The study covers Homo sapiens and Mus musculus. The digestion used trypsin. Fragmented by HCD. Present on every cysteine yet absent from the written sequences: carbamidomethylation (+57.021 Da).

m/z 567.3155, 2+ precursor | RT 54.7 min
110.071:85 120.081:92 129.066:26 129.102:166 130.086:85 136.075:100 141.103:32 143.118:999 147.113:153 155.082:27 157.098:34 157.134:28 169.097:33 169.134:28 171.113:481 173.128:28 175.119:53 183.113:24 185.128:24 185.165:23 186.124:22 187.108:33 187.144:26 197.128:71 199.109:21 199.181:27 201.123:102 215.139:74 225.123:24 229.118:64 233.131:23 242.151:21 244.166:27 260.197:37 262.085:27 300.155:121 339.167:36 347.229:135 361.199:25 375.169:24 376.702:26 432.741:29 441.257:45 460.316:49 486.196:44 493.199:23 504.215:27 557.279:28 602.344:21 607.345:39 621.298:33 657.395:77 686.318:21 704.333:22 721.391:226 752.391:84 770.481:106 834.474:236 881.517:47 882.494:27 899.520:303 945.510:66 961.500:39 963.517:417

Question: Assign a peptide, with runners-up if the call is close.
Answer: AVELNM[Oxidation]ISLK, 99%

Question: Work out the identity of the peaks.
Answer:
129.102: y1-H2O
130.086: y1-NH3
143.118: a2
147.113: y1
171.113: b2
173.128: internal IS-CO
183.113: internal IS-H2O
201.123: internal IS
229.118: internal VE
260.197: y2
262.085: internal NM[Oxidation]
300.155: b3
347.229: y3
361.199: y6++
375.169: internal LNM[Oxidation]
460.316: y4
504.215: internal ELNM[Oxidation]
607.345: y5
657.395: y6-CH4SO
721.391: y6
770.481: y7-CH4SO
834.474: y7
899.520: y8-CH4SO
945.510: y8-H2O
963.517: y8